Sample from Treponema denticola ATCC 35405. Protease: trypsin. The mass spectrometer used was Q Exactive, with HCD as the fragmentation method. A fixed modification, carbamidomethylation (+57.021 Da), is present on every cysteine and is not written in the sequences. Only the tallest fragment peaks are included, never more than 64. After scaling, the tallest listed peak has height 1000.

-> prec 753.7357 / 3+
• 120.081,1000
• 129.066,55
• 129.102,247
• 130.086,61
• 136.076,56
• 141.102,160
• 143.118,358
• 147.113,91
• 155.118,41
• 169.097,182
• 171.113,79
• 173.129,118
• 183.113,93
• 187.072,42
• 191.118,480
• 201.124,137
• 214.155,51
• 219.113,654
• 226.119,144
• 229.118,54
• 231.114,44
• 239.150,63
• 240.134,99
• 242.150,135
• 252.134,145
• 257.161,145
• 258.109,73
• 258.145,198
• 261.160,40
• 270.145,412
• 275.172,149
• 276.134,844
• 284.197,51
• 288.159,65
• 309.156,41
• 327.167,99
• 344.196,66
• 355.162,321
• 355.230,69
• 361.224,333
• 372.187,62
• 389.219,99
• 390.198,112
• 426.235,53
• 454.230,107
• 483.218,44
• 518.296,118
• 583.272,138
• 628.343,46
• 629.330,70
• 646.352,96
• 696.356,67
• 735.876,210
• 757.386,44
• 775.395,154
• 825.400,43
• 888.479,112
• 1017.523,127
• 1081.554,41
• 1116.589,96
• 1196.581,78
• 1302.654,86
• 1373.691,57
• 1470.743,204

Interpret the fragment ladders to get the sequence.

The precursor is at m/z 753.7357, its charge is 3+, and its neutral mass is 2258.185 Da.

y series, read from the C-terminus, beginning at water plus a proton (19.018):
y1 147.113: +128.095 = K
y2 275.172: +128.059 = Q
y3 390.198: +115.026 = D
y4 518.296: +128.098 = K
y5 646.352: +128.056 = Q
y6 775.395: +129.043 = E
y7 888.479: +113.084 = L/I
y8 1017.523: +129.044 = E
y9 1116.589: +99.066 = V
y ion 1302.654: +186.065 = tentatively W, or A + D, or E + G, order unknown
y ion 1373.691: +71.037 = A
y ion 1470.743: +97.052 = P
From the final y ion to the whole peptide (MH+): 788.45 = residues not identified by this step

b ions, from the N-terminus, starting at a proton (1.007):
b2 219.113: +218.106 = tentatively A + F, order unknown
b3 276.134: +57.021 = G
b4 389.219: +113.085 = L/I

Given the precursor mass, the b ion at 389.219 and the y ion at 1470.743 break bonds that are 400.24 apart: residues not identified by this step

From these steps alone: <218.106>GL<400.24>PA<186.065>VELEQKDQK. Each L may be isoleucine.

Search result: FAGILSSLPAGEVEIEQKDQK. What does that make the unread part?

218.106 Da is FA, whose residues add up to 218.106.
400.24 Da is LSSL, whose residues add up to 400.232.
186.065 Da is GE, whose residues add up to 186.064.
Whole peptide: calculated 2258.179 Da, measured 2258.185.

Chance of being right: 0.99
Fragment ions: 147.113 (y1), 275.172 (y2), 390.198 (y3), 518.296 (y4), 646.352 (y5), 775.395 (y6), 888.479 (y7), 1017.523 (y8), 1116.589 (y9), 1302.654 (y11), 1373.691 (y12), 1470.743 (y13), 735.876 (y13++), 219.113 (b2), 276.134 (b3), 389.219 (b4), 129.102 (y1-H2O), 130.086 (y1-NH3), 257.161 (y2-H2O), 258.145 (y2-NH3), 372.187 (y3-H2O), 628.343 (y5-H2O), 629.330 (y5-NH3), 757.386 (y6-H2O), 191.118 (a2), 361.224 (a4), 129.066 (int(AG)), 141.102 (int(PA-CO)), 143.118 (int(GI-CO)), 169.097 (int(PA)), 171.113 (int(GI)), 173.129 (int(LS-CO)), 183.113 (int(LS-H2O)), 187.072 (int(GE)), 201.124 (int(LS)), 226.119 (int(PAG)), 229.118 (int(EV)), 242.150 (int(AGI)), 258.109 (int(EQ)), 284.197 (int(GIL)), 355.162 (int(PAGE)), 454.230 (int(PAGEV)), 583.272 (int(PAGEVE)), 120.081 (immonium F)